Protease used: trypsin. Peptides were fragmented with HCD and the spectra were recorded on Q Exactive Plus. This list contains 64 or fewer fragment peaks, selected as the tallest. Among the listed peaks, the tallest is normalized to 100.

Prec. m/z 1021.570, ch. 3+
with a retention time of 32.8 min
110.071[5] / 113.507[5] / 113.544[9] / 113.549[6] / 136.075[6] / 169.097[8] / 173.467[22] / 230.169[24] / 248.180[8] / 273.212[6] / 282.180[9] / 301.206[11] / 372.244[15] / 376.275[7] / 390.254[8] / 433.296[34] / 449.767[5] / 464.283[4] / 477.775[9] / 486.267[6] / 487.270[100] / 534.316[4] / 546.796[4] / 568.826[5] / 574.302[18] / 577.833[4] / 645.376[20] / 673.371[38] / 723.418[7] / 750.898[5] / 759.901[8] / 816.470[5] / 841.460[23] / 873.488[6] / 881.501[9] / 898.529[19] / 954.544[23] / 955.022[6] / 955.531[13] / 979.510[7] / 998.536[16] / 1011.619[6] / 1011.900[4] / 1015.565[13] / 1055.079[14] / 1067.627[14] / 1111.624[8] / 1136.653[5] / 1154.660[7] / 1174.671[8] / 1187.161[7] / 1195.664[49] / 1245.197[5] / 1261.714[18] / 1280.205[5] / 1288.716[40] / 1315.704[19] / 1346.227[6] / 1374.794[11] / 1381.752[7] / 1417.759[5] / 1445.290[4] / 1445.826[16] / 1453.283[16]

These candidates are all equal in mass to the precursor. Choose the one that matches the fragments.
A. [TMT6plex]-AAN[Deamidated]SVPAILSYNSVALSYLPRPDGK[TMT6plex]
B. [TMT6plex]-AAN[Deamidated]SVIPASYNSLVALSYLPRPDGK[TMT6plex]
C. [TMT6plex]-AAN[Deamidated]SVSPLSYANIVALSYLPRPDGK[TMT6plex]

Option A: [TMT6plex]-AAN[Deamidated]SVPAILSYNSVALSYLPRPDGK[TMT6plex].

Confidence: confident, 99%
What each peak is: immonium Y at 136.075, int. PA at 169.097, cleaved tag at 230.169, a(1) at 273.212, int. PAI at 282.180, b(1) at 301.206, b(2) at 372.244, y(1) at 376.275, y(2) at 433.296, y(6)++ at 449.767, b(3) at 487.270, b(4) at 574.302, y(4) at 645.376, b(5) at 673.371, y(11)++ at 723.418, y(13)++ at 816.470, b(7) at 841.460, y(14)++ at 873.488, y(6)-NH3 at 881.501, y(6) at 898.529, b(8) at 954.544, y(15)++ at 955.022, y(15)++ M+1 at 955.531, y(16)++ at 998.536, y(7) at 1011.619, precursor-H2O+++ at 1015.565, y(17)++ at 1055.079, b(9) at 1067.627, y(18)++ at 1111.624, b(10)-H2O at 1136.653, b(10) at 1154.660, y(8) at 1174.671, y(20)-NH3++ at 1187.161, y(20)++ at 1195.664, y(21)++ at 1245.197, y(9) at 1261.714, y(22)-NH3++ at 1280.205, y(22)++ at 1288.716, b(23)++ at 1315.704, y(23)++ at 1346.227, y(10) at 1374.794, y(24)++ at 1381.752, y(11) at 1445.826